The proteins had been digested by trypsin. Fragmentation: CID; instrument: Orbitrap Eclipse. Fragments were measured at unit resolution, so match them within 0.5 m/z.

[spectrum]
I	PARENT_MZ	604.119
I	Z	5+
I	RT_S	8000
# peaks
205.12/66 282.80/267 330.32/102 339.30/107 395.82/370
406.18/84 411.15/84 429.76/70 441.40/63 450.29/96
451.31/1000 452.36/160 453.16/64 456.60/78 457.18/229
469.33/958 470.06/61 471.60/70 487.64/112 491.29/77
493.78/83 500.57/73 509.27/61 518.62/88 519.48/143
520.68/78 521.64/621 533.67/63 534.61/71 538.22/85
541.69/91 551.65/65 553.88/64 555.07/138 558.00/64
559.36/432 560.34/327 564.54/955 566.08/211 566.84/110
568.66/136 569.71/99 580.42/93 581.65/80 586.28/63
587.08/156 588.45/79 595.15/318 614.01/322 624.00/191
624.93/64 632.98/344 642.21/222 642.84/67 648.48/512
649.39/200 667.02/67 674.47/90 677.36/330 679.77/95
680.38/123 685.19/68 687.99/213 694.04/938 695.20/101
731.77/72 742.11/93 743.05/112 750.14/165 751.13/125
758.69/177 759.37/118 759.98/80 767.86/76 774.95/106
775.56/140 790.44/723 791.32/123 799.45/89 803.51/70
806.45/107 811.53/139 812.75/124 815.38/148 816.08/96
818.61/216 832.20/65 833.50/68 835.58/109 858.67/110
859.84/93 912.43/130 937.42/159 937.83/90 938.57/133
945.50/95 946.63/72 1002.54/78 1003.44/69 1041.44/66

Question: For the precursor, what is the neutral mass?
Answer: From (m/z − 1.00728) × 5 we get 3015.559 Da.

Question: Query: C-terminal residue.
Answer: K (lysine).

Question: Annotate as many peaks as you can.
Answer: 451.31 (y1 +K[TMTpro]), 564.54 (y2 +L), 282.80 (y2++), 806.45 (y4 +LE), 632.98 (y8++), 835.58 (y11++ +NC[Carbamidomethyl]M), 519.48 (b2 +[TMTpro]-DV), 677.36 (b4 +SA), 790.44 (b5 +L), 937.42 (b6 +F), 674.47 (b10++), 811.53 (b12++ +NC[Carbamidomethyl]), 491.29 (a2), 452.36 (y1 13C), 791.32 (b5 13C)

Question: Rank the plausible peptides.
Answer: [TMTpro]-DVSALFPDVVNC[Carbamidomethyl]MQTDNLELK[TMTpro], near certain

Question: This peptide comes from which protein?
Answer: AP-1 complex subunit beta-1 (Ap1b1, O35643), residues 46 to 66.

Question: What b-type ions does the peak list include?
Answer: b2, b4, b5, b6, b10 and b12.